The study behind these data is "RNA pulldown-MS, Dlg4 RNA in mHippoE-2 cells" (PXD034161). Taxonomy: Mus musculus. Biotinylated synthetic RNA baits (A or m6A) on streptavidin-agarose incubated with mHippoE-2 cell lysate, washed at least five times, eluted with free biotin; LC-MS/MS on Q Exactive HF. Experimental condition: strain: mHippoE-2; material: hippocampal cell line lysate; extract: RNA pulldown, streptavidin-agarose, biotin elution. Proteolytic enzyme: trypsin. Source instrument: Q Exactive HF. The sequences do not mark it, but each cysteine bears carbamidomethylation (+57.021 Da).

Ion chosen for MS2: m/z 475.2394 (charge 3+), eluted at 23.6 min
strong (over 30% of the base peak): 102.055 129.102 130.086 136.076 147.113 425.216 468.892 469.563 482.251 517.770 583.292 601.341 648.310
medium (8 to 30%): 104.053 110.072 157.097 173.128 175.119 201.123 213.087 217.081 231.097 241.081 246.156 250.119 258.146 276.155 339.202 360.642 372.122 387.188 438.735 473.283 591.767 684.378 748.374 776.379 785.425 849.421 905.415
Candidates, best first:
1. KLNYEENKEEK: very strong
PTMs: none; Theoretical neutral mass: 1422.6991 Da; Share of listed intensity explained: 39%; Residues whose order the peaks leave open: N3-Y4, E6-E9
Labelled peaks: {"y1": 147.113, "y2": 276.155, "y6": 776.379, "y7": 905.415, "y9^2+": 591.767, "y10^2+": 648.310, "y1-18": 129.102, "y1-17": 130.086, "y2-18": 258.146, "y3-18": 387.188, "b3-17": 339.202, "precursor-17^3+": 469.563, "imm E": 102.055, "imm Y": 136.076}